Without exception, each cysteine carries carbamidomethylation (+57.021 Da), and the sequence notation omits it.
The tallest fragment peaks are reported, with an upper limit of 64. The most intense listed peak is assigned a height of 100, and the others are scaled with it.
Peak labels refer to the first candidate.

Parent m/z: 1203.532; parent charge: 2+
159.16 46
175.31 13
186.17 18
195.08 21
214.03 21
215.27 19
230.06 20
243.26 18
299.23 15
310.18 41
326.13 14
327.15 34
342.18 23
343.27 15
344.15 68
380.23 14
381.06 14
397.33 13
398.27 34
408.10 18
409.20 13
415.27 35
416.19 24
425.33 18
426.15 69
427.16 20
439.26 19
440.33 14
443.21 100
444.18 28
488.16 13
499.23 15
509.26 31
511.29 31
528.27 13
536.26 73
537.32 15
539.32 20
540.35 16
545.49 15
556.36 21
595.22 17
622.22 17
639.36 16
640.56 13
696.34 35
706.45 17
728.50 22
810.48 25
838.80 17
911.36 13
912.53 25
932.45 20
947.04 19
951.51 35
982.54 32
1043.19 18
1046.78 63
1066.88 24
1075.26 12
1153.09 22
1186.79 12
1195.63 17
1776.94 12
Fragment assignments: 310.18 -> y2 +YK, 439.26 -> y3 +E, 536.26 -> y4 +P, 696.34 -> y5 +C, 810.48 -> y6 +N, 911.36 -> y7 +T, 982.54 -> y8 +A, 1153.09 -> y20++, 230.06 -> b3 +TGA, 344.15 -> b4 +N, 443.21 -> b5 +V, 556.36 -> b6 +I, 326.13 -> b4-H2O, 327.15 -> b4-NH3, 425.33 -> b5-H2O, 426.15 -> b5-NH3, 539.32 -> b6-NH3, 639.36 -> b7-H2O, 415.27 -> a5, 528.27 -> a6, 427.16 -> b5-NH3 M+1, 444.18 -> b5 M+1, 537.32 -> y4 M+1
Top candidate: TGANVITTDYSDWATNCPEYK
Est. probability: 0.99
PTMs: only the fixed ones; Molecular formula: C104H152N26O38S; Calculated mass: 2405.0482 Da; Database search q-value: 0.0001; Neutral mass: 2405.049 Da; Residues whose order the peaks leave open: G2-A3, T7-W13, Y20-K21

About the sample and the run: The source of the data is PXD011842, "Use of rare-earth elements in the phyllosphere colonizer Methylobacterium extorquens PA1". Species: Methylorubrum extorquens PA1. Sample details: strain: PA1; material: bacterial cells. Protease: trypsin. The instrument in this experiment was Orbitrap Fusion; ions were fragmented by HCD. The fragment scans are low resolution (about ±0.5 m/z).